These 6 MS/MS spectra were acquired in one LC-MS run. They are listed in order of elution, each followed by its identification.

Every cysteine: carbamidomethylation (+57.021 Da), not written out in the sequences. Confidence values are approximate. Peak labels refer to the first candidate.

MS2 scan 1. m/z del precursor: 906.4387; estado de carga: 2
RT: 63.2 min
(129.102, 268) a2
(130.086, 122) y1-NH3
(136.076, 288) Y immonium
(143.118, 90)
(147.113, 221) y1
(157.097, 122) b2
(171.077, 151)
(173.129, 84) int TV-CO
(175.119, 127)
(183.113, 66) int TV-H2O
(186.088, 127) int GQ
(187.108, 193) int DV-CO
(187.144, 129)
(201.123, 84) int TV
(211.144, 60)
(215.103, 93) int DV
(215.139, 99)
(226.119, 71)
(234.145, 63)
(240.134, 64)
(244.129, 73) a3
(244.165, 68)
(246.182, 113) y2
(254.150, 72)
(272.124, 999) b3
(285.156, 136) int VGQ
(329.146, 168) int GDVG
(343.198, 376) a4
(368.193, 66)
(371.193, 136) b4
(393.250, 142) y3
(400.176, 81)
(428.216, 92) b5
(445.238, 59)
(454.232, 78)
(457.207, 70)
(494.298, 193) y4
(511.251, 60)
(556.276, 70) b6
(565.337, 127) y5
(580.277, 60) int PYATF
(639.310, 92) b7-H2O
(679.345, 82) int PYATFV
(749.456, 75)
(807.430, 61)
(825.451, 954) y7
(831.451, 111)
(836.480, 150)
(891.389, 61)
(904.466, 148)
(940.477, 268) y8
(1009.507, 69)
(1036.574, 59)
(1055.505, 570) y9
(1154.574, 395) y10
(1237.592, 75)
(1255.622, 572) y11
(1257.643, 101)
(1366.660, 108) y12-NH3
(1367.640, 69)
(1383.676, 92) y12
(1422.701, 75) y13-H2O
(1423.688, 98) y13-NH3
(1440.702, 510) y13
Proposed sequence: VGDVGQTVDDPYATFVK via the M+1 peak
Confidence: very likely, 90%
Modified residues: none | Matched intensity: 77% | Bond coverage: 14 of 16 | Source protein: Cofilin-1 (CFL1, P23528) | Neutral mass: 1810.863 Da (M+1 peak)

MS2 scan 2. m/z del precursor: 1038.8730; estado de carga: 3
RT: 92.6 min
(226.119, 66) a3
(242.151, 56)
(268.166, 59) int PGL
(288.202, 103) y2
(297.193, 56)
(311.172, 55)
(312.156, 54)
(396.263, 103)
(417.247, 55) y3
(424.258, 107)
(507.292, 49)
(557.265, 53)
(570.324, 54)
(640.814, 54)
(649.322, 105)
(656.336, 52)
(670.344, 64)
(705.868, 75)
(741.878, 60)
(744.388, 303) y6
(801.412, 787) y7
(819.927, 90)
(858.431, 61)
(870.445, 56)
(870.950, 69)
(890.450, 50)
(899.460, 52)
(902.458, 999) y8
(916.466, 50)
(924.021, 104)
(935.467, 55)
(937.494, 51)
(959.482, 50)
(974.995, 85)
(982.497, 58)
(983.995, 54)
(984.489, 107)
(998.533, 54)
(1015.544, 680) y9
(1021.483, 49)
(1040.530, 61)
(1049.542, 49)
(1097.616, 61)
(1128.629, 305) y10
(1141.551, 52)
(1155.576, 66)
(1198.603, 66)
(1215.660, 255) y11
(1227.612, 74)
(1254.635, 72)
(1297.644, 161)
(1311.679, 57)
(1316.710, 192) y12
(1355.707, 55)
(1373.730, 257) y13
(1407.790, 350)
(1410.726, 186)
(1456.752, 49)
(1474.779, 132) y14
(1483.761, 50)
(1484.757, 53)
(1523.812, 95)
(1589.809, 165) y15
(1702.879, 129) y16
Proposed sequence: (ac)-GPGLTLCAKGCAAILDTGTSLITGPTEEIR
Confidence: very likely, 85%
Runners-up: anything else (long shot, 15%)
Modified residues: acetylation on the N-terminus | Matched intensity: 55% | Bond coverage: 13 of 29 | Source protein: Napsin-A (NAPSA, O96009) | Neutral mass: 3113.597 Da

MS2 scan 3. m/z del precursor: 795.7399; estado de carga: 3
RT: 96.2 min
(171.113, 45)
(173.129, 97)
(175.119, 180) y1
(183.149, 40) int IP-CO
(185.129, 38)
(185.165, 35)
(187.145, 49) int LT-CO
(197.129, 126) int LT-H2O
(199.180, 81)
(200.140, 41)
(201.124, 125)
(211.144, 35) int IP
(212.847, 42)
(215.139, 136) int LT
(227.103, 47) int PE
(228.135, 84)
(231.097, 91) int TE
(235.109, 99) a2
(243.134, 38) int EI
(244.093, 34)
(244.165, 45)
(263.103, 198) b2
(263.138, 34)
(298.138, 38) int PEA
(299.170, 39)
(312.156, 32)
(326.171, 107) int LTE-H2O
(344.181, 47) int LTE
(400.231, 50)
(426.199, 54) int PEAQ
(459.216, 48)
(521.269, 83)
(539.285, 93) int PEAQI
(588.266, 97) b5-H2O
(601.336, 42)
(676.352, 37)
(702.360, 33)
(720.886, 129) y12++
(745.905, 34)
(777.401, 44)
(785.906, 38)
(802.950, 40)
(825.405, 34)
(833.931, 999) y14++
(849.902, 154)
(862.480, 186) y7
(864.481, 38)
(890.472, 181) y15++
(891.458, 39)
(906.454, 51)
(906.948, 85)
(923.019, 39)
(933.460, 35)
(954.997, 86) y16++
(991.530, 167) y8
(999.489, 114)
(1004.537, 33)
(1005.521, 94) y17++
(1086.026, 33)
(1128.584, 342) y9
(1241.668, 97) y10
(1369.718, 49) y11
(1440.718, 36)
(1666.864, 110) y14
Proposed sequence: FN(deam)LTEIPEAQIHEGFQELLR
Confidence: near certain, 99%
Modified residues: deamidation on N2 | Matched intensity: 67% | Bond coverage: 12 of 19 | Source protein: Alpha-1-antitrypsin (SERPINA1, P01009) | Neutral mass: 2384.198 Da

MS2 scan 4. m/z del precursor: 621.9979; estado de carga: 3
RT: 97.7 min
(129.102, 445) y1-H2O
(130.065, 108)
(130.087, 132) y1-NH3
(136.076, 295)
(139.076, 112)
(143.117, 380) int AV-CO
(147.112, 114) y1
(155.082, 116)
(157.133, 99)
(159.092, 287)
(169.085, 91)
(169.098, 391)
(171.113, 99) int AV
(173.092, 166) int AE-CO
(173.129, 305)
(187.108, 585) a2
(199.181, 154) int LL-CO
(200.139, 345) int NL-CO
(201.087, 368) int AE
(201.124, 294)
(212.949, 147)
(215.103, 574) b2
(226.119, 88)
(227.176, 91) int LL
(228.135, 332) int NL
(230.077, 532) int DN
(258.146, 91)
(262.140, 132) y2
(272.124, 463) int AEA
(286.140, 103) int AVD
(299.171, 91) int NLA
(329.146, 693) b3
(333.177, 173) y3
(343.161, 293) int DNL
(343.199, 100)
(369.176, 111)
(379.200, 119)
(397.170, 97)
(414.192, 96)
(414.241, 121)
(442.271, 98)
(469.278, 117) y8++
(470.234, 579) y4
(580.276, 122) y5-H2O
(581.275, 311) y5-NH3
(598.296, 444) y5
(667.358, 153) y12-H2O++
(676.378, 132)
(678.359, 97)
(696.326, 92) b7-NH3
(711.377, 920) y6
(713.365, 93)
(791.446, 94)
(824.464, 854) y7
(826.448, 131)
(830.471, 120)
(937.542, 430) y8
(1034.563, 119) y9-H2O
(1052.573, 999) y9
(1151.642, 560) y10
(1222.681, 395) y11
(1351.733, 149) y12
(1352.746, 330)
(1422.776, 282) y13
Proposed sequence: VDNLAEAVDLLLQHADK
Confidence: near certain, 99%
Modified residues: none | Matched intensity: 75% | Bond coverage: 15 of 16 | Source protein: Phospholysine phosphohistidine inorganic pyrophosphate phosphatase (LHPP, Q9H008) | Neutral mass: 1862.972 Da

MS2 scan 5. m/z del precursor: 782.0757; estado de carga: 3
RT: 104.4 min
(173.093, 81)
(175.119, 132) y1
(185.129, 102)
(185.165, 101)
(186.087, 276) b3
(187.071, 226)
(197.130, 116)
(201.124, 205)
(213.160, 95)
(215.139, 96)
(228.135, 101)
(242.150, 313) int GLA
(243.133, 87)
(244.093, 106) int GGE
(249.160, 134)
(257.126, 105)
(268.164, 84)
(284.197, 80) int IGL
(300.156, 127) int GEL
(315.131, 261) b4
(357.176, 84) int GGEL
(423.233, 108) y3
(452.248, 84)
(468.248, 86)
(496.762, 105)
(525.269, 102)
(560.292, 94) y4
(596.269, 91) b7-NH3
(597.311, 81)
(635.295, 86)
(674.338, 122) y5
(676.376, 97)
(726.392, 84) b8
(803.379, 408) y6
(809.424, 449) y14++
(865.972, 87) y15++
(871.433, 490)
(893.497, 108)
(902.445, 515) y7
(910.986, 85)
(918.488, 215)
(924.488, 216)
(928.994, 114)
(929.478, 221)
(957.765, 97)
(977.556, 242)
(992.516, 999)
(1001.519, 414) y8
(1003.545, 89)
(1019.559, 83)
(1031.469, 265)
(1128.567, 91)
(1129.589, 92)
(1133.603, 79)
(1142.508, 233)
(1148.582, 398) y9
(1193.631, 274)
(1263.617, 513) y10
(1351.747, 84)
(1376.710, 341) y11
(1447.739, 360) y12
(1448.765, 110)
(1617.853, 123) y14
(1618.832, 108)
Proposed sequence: AGGELANIGLALDFVVENHFTR via the M+1 peak
Confidence: very likely, 90%
Modified residues: none | Matched intensity: 46% | Bond coverage: 15 of 21 | Source protein: Collagen alpha-3(VI) chain (COL6A3, P12111) | Neutral mass: 2343.205 Da (M+1 peak)

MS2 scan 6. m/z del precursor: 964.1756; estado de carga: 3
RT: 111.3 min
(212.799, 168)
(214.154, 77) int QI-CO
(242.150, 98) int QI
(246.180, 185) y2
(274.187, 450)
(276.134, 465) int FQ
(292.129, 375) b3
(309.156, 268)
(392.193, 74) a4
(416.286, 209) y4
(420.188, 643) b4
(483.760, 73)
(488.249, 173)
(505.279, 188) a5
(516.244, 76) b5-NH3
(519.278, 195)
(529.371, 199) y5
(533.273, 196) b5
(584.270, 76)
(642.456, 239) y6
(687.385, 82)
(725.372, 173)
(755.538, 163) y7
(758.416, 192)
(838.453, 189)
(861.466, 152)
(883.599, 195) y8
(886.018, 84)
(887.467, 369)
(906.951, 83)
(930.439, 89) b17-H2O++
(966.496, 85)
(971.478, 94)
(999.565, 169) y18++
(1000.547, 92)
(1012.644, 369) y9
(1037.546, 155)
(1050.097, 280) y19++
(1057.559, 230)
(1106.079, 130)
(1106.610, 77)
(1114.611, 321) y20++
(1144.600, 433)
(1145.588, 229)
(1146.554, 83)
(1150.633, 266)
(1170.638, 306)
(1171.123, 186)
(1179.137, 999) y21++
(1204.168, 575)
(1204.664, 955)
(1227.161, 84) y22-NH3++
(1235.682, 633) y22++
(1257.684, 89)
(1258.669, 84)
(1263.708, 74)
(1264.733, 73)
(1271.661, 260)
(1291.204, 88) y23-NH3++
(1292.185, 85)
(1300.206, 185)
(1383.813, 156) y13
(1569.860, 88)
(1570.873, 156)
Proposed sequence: SGFQIEETIDRETSGNLEQLLLAVVK via the M+1 peak
Confidence: very likely, 90%
Modified residues: none | Matched intensity: 46% | Bond coverage: 14 of 25 | Source protein: Annexin A5 (ANXA5, P08758) | Neutral mass: 2889.505 Da (M+1 peak)

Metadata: Taxonomy: Homo sapiens. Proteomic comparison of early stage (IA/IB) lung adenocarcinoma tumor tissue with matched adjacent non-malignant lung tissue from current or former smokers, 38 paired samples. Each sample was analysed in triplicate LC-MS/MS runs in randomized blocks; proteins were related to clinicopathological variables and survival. Sample conditions: material: lung tissue; clinical group: lung adenocarcinoma tumor; method: nanoLC-MS/MS, Q Exactive Plus, data-dependent, label-free. Acquired with HCD fragmentation.